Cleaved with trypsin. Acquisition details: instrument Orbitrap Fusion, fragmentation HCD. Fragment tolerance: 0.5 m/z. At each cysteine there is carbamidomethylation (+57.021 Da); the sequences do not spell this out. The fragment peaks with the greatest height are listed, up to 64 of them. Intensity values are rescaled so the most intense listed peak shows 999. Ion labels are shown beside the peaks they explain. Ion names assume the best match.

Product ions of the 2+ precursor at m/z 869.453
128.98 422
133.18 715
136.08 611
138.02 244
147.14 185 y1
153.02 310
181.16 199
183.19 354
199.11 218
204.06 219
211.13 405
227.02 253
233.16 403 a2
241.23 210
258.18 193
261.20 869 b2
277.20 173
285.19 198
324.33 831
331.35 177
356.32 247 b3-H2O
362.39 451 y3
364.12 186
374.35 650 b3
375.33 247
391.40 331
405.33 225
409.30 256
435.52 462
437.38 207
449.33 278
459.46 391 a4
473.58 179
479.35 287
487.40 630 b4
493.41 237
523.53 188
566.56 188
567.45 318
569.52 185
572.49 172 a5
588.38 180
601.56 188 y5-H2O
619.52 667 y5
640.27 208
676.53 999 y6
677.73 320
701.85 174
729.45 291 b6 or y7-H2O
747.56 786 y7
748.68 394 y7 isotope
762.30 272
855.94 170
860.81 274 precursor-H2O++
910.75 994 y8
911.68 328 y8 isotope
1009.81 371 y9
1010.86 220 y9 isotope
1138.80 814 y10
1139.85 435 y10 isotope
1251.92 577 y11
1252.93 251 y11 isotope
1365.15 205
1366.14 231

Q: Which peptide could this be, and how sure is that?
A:
  YPLLIEVYAGPCSQK, probability 99%

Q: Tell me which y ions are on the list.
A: y1, y3, y5, y6, y7, y8, y9, y10 and y11.